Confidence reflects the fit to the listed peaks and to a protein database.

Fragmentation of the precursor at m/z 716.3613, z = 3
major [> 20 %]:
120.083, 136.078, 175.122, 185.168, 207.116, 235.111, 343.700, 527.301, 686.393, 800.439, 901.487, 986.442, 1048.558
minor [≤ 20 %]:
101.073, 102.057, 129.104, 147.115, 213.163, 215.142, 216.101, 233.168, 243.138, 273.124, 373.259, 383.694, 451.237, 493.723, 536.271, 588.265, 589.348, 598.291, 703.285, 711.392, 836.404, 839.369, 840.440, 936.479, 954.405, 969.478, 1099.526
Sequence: YADDKVM(+15.99)FLFTNPTDVVR
Confidence: 0.90
Modified residues: oxidation on M7
Theoretical neutral mass: 2146.0405 Da
Matched intensity: 64%
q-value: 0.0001
Protein: Fructose-specific PTS enzymes: IIB component (levE, A0A2X0QLZ7)
Residues: 74-91
Organism: Brochothrix thermosphacta
Residues whose order the peaks leave open: Y1-A2, D3-M7, P13-D15
Ions assigned: 120.083 -> Imm-F, 686.393 -> y6, 136.078 -> Imm-Y, 901.487 -> y8, 800.439 -> y7, 207.116 -> a2, 343.700 -> y6²⁺, 1048.558 -> y9, 986.442 -> b8, 235.111 -> b2, 175.122 -> y1, 1099.526 -> b9, 373.259 -> y3, 493.723 -> b8²⁺, 839.369 -> b7, 216.101 -> int. TN
Likely also present: EGFQEEIFFER, charge 2, m/z 715.84; its peaks: 451.237 -> y3, 711.392 -> y5, 840.440 -> y6, 969.478 -> y7

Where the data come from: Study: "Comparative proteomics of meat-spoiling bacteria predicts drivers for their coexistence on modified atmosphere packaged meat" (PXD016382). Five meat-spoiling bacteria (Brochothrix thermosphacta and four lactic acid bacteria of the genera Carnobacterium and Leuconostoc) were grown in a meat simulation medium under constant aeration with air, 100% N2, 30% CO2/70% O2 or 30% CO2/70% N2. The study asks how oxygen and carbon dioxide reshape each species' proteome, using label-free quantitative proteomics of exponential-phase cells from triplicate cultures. Sample details: material: bacterial cells; medium: meat simulation medium; time: exponential growth phase. The peptides come from proteins digested with trypsin. Fragmentation: HCD; instrument: Q Exactive HF-X.